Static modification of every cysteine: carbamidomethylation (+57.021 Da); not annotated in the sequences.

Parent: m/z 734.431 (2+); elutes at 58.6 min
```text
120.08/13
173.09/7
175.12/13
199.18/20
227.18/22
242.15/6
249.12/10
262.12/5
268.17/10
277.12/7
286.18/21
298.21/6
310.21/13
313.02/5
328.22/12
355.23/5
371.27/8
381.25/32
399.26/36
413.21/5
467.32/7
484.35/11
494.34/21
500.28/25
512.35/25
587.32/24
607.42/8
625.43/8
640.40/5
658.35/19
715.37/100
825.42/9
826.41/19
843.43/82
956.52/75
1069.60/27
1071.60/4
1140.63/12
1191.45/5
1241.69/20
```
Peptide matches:
#1 LLTALLQGASPVER | 99%
Formula: C65H114N18O20; Calculated mass: 1466.8457 Da; From protein: Engulfment and cell motility protein 3 (ELMO3, Q96BJ8); Position in protein: 234-247; Observed mass: 1466.847 Da; Order not fixed by the main ion series: P11-E13
Identified fragments:
* 173.09 = internal TA
* 175.12 = y1
* 199.18 = a2
* 227.18 = b2
* 242.15 = internal LQ
* 268.17 = internal LTA-H2O
* 286.18 = internal LTA
* 298.21 = internal ALL
* 310.21 = b3-H2O
* 328.22 = b3
* 355.23 = internal LLQ
* 371.27 = a4
* 381.25 = b4-H2O
* 399.26 = b4
* 413.21 = y8-H2O²⁺
* 484.35 = a5
* 494.34 = b5-H2O
* 500.28 = y4
* 512.35 = b5
* 587.32 = y5
* 607.42 = b6-H2O
* 625.43 = b6
* 658.35 = y6
* 715.37 = y7
* 825.42 = y8-H2O
* 826.41 = y8-NH3
* 843.43 = y8
* 956.52 = y9
* 1069.60 = y10
* 1140.63 = y11
* 1241.69 = y12

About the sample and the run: In terms of species, the sample is from Homo sapiens. Precursors were fragmented using HCD.